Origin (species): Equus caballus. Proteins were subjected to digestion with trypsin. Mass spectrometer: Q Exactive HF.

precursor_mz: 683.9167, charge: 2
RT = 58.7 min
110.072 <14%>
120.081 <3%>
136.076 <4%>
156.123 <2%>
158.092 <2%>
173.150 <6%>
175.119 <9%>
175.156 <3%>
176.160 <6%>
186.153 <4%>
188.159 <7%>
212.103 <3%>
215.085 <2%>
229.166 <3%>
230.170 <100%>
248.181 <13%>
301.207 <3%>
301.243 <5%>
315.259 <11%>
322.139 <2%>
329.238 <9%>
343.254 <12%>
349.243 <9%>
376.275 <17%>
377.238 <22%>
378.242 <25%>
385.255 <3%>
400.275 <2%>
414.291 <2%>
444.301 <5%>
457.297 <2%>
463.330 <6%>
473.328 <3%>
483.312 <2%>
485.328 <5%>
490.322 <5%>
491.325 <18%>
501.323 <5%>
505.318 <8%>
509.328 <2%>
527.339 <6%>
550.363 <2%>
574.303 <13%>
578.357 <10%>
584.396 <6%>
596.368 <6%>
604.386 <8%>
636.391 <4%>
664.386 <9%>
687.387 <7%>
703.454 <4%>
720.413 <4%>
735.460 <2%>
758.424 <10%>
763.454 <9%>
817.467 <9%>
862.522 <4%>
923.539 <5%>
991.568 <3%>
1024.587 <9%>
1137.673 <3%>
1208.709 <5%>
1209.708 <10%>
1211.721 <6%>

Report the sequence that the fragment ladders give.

Precursor m/z 683.9167 at 2+ works out to 1365.819 Da neutral mass.

y ladder, starting at 19.018 for water plus a proton, read from the C-terminus:
y1 376.275: +357.257 = K(+229.16)
y2 505.318: +129.043 = E
y3 604.386: +99.068 = V
y4 703.454: +99.068 = V
y6 923.539: +220.085 = a gap that may be G + Y (this step gives no order)
y7 1024.587: +101.048 = T
Delta mass, final y ion to intact peptide (MH+): 342.24 = L/I with the terminal +229.16

Reading the b ions from the N-terminus, with a proton (1.007) as the start:
b1 343.254: +342.247 = L/I with the terminal +229.16
b2 444.301: +101.047 = T
b3 501.323: +57.022 = G
b4 664.386: +163.063 = Y
b5 763.454: +99.068 = V
b6 862.522: +99.068 = V
b7 991.568: +129.046 = E
Delta (MH+ - H2O - last b): 357.25 = K(+229.16)

Result: (tmt)-ITGYVVEK(tmt), 1365.827 Da (calculated). The steps do not tell L from I, so the letters chosen there are not shown by the ladders.

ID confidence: very strong
Explained peaks:
376.275  y1
505.318  y2
604.386  y3
703.454  y4
923.539  y6
1024.587  y7
343.254  b1
444.301  b2
501.323  b3
664.386  b4
763.454  b5
862.522  b6
991.568  b7
483.312  b3-H2O
315.259  a1
473.328  a3
636.391  a4
735.460  a5
322.139  int TGY
136.076  imm(Y)
230.170  tag ion
Looks chimeric with: (tmt)-AASDIAMTELPPTHPIR, charge 3, m/z 683.70; its peaks: y1 175.119, y3 385.255, b4 574.303, b5 687.387, y6 720.413, b6 758.424, y7 817.467